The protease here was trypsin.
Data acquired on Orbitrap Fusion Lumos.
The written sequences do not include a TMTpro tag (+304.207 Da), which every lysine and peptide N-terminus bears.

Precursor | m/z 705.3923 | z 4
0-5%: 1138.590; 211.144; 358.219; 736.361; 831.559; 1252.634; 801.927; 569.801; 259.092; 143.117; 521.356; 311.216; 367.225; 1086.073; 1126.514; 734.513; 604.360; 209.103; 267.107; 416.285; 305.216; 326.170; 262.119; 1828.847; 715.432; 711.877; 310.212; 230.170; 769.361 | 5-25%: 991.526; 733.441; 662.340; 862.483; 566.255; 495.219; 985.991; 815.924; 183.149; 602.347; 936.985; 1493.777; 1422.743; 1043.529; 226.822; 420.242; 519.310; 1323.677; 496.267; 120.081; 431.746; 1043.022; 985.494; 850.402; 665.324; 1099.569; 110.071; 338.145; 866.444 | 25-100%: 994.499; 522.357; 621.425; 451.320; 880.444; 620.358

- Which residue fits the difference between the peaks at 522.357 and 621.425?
  Peak-to-peak difference 99.068; matches valine (V), residue mass 99.068.

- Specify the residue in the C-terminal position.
  Lysine, symbol K.

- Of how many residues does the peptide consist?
  Number of residues: 20.

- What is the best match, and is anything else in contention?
  DVTIEEFNAVAHELDPIVAK - 0.99

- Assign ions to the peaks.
  110.07 imm. H | 120.08 imm. F | 183.15 internal PI-CO | 209.10 internal AH | 211.14 internal PI | 259.09 internal EE | 262.12 internal FN | 267.11 internal HE | 305.22 intact tag | 310.21 internal PIV | 311.22 y3²⁺ | 326.17 internal LDP | 338.15 internal AHE | 416.29 y5²⁺ | 420.24 b1 | 451.32 y1 | 495.22 internal HELD | 519.31 b2 | 522.36 y2 | 602.35 b3-H2O | 620.36 b3 | 621.43 y3 | 715.43 b4-H2O | 733.44 b4 | 734.51 y4 | 815.92 b12²⁺ | 831.56 y5 | 862.48 b5 | 880.44 b13²⁺ | 936.99 b14²⁺ | 985.49 b15-H2O²⁺ | 985.99 b15-NH3²⁺ | 991.53 b6 | 994.50 b15²⁺ | 1043.02 b16²⁺ | 1043.53 b16²⁺+i | 1099.57 b17²⁺ | 1138.59 b7 | 1252.63 b8 | 1323.68 b9 | 1422.74 b10 | 1493.78 b11

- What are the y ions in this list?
  y1, y2, y3, y4 and y5.

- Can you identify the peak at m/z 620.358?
  m/z 620.358 is due to b3, that is, the first 3 residues (DVT), charge 1+.

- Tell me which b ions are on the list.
  b1, b2, b3, b4, b5, b6, b7, b8, b9, b10, b11, b12, b13, b14, b15, b16 and b17.

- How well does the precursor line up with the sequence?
  Calc. m/z 705.3925, error -0.3 ppm.